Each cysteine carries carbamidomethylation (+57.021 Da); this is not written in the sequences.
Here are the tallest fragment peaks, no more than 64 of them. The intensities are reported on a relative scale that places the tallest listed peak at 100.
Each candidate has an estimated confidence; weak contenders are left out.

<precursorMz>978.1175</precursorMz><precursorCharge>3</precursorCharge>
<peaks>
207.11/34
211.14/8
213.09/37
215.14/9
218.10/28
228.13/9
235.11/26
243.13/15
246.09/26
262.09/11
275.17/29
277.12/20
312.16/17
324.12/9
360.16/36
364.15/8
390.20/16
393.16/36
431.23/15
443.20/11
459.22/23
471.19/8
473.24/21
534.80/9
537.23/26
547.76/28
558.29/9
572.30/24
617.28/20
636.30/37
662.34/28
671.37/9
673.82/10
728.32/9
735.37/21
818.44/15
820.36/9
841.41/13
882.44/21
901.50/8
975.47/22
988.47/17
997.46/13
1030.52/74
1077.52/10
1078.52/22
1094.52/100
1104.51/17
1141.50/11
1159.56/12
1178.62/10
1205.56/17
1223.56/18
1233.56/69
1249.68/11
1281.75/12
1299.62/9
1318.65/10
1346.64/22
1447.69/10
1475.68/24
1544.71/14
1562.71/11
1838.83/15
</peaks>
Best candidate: NMFIRPTDEELESFEPDFVVM[Oxidation]N[Deamidated]GAK
Assignment confidence: 99%
Also possible: none close
Mods: oxidation on M21 and deamidation on N22; Calculated mass: 2931.3307 Da; Mass error: +0.0 ppm; Intensity explained: 82%; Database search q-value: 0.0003; Source protein: Phosphoenolpyruvate carboxykinase (ATP) (pckA, B6EGP7); Location: 150-174; Organism: Aliivibrio salmonicida; Order not shown by the fragments: N1-M2, I4-R5, P6-D8, G23-K25
Matched peaks:
207.11 → SF-CO internal
213.09 → PD internal
215.14 → EL-CO internal
218.10 → a2
235.11 → SF internal
243.13 → EL internal
246.09 → b2
275.17 → y3
277.12 → FE internal
360.16 → PDF internal
364.15 → ESF internal
390.20 → y4
393.16 → b3
459.22 → PDFV internal
473.24 → y5-CH4SO
537.23 → y5
547.76 → y10^2
558.29 → PDFVV internal
572.30 → y6-CH4SO
617.28 → b10^2
636.30 → y6
662.34 → b5
671.37 → y7-CH4SO
673.82 → b11^2
735.37 → y7
818.44 → y8-CH4SO
882.44 → y8
975.47 → b8
997.46 → y9
1030.52 → y10-CH4SO
1094.52 → y10
1104.51 → b9
1159.56 → y11-CH4SO
1205.56 → y11-H2O
1223.56 → y11
1233.56 → b10
1318.65 → a11
1346.64 → b11
1447.69 → a12
1475.68 → b12
1544.71 → b13-H2O
1562.71 → b13
1838.83 → b15

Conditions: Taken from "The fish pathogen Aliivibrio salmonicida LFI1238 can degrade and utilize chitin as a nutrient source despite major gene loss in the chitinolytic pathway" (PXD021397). Material from Aliivibrio salmonicida LFI1238 was analysed. The sample: strain: LFI1238; medium: minimal medium with 1% beta-chitin as sole carbon source; time: mid-exponential phase. Protein digestion was performed with trypsin. Acquisition: HCD on Q Exactive.